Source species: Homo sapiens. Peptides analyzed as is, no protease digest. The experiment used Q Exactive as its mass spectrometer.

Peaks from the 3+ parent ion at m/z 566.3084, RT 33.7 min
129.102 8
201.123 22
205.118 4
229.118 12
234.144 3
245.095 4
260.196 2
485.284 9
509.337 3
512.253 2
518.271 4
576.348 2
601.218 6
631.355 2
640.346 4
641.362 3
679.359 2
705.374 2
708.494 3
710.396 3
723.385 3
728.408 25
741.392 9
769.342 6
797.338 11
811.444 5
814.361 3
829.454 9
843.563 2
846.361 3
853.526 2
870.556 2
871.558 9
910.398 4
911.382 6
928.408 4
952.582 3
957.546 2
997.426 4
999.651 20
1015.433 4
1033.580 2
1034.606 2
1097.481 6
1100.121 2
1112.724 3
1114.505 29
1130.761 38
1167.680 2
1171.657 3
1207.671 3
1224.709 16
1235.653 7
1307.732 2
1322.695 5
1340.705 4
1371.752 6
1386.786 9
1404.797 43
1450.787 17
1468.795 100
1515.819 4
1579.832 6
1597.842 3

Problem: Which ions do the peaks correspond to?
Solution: y2 +SK at 234.144, y4 +FH at 518.271, y5 +L at 631.355, y6 +P at 728.408, y7 +T at 829.454, y8 +K at 957.546, y10 +PL at 1167.680, y11 +G at 1224.709, y12 +M[+15.9949] at 1371.752, y13 +P at 1468.795, y14 +E at 1597.842, b2 +VE at 229.118, y1-H2O at 129.102, y6-H2O at 710.396, y7-H2O at 811.444, y11-NH3 at 1207.671, y13-CH4SO at 1404.797, y13-H2O at 1450.787, y14-H2O at 1579.832, b13-H2O^2 at 723.385, a2 at 201.123, internal PM[+15.9949] at 245.095, internal PM[+15.9949]GPL at 512.253, internal PM[+15.9949]GPLK at 640.346

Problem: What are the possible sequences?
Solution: VEPM[+15.9949]GPLKTPLFHSK (prob. 0.99)

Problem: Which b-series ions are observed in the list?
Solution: b2.

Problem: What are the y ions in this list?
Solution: y2, y4, y5, y6, y7, y8, y10, y11, y12, y13 and y14.